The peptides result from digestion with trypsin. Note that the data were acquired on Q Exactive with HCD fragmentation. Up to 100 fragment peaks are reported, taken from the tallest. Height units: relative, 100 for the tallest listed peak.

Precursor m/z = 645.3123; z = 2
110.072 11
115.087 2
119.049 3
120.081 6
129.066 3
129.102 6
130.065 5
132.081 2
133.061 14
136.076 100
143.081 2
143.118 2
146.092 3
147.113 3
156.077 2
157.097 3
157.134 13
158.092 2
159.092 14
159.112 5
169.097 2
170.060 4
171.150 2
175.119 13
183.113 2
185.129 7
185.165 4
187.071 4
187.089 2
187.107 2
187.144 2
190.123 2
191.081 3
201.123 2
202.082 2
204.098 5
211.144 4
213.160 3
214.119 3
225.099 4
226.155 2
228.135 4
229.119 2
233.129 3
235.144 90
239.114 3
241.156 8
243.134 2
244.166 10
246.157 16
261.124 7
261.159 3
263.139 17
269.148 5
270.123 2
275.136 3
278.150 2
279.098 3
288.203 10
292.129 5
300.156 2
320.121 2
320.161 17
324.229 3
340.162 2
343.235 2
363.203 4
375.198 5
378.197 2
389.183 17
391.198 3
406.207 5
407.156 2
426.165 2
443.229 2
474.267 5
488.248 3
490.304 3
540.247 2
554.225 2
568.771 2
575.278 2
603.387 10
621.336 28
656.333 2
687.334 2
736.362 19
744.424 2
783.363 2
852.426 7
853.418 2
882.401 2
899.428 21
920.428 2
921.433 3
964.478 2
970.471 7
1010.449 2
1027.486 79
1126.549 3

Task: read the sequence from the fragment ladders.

Precursor (2+) at m/z 645.3123: neutral mass 1288.610 Da.

Take water plus a proton (19.018) as the start and read the y series from the C-terminus:
y1 175.119: +156.101 = R
y2 246.157: +71.038 = A
y3 375.198: +129.041 = E
y4 474.267: +99.069 = V
y5 621.336: +147.069 = F
y6 736.362: +115.026 = D
y7 899.428: +163.066 = Y
y8 970.471: +71.043 = A
y9 1027.486: +57.015 = G
y10 1126.549: +99.063 = V
Subtract the last y ion from the whole peptide (MH+): 163.07 = Y

From a start of one proton (1.007), the b ions read from the N-terminal end:
b2 263.139: +262.132 = possibly V + Y (order not shown)
b3 320.161: +57.022 = G
b4 391.198: +71.037 = A

The peptide YVGAYDFVEAR is the match, with a theoretical mass of 1288.609 Da.

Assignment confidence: confident
Annotated peaks:
120.081 immonium F
129.066 internal GA
129.102 internal VG-CO
136.076 immonium Y
157.097 internal VG
158.092 y1-NH3
175.119 y1
201.123 internal VE-CO
228.135 internal VGA
229.119 internal VE
235.144 a2
246.157 y2
263.139 b2
279.098 internal YD
292.129 internal GAY
300.156 internal VEA
320.161 b3
363.203 a4
375.198 y3
391.198 b4
407.156 internal GAYD
426.165 internal YDF
474.267 y4
621.336 y5
736.362 y6
882.401 y7-NH3
899.428 y7
970.471 y8
1010.449 y9-NH3
1027.486 y9
1126.549 y10